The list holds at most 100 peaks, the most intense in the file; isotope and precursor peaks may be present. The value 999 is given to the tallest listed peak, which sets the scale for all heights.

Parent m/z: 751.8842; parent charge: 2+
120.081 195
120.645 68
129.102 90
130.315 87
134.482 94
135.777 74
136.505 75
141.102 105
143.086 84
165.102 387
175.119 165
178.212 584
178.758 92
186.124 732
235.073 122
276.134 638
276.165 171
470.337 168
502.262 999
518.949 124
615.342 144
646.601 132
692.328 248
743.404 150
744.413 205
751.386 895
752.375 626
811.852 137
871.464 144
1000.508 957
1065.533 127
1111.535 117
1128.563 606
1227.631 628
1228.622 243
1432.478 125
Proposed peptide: FQVQEQQLPETR (prob. 99%)
Chemical formula: C65H103N19O22; Calculated monoisotopic mass: 1501.7525 Da; Share of listed intensity explained: 47%; Organism: Trichoplusia ni; Observed mass: 1501.754 Da
What each peak is: 502.26 y4 | 1000.51 y8 | 276.13 b2 | 1227.63 y10 | 1128.56 y9 | 120.08 immonium F | 276.17 y2 | 175.12 y1 | 743.40 y6 | 615.34 y5 | 871.46 y7 | 1111.54 y9-NH3

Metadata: Organisms in this study: Spodoptera frugiperda and Trichoplusia ni. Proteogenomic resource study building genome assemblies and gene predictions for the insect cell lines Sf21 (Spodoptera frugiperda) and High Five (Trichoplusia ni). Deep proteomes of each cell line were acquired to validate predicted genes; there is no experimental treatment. Experimental condition: strain: High Five; material: cells; extract: tryptic peptides, high pH reversed-phase prefractionated; method: MaxQuant Andromeda peak list, HCD FTMS. Proteins were subjected to digestion with trypsin. The software merged each recognised isotope cluster into one peak at charge 1.